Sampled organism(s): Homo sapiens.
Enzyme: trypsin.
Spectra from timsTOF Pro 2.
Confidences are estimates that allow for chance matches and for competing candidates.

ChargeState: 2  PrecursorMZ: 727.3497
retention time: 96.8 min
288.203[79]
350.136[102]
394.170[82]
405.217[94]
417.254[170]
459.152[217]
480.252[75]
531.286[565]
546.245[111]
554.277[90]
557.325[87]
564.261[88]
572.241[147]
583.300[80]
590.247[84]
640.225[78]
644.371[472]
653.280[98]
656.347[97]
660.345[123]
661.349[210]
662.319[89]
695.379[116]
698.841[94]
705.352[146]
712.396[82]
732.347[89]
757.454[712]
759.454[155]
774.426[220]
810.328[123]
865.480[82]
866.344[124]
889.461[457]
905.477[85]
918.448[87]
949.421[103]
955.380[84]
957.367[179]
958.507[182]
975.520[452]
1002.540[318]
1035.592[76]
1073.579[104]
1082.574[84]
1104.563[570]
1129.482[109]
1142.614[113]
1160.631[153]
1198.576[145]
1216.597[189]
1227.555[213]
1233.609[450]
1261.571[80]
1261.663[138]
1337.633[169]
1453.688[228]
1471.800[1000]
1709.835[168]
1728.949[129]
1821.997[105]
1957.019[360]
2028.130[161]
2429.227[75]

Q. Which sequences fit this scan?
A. {"GYEEW(diox)LLNEIR": "probable"}

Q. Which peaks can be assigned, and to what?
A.
m/z 288.203: y2
m/z 531.286: y4
m/z 644.371: y5
m/z 757.454: y6
m/z 975.520: y7
m/z 1104.563: y8
m/z 1233.609: y9
m/z 698.841: y10²⁺
m/z 350.136: b3
m/z 810.328: b6
m/z 958.507: y7-NH3
m/z 1216.597: y9-NH3
m/z 1261.571: b10-H2O
m/z 1453.688: precursor
m/z 590.247: internal EEW(diox)L
m/z 640.225: internal YEEW(diox)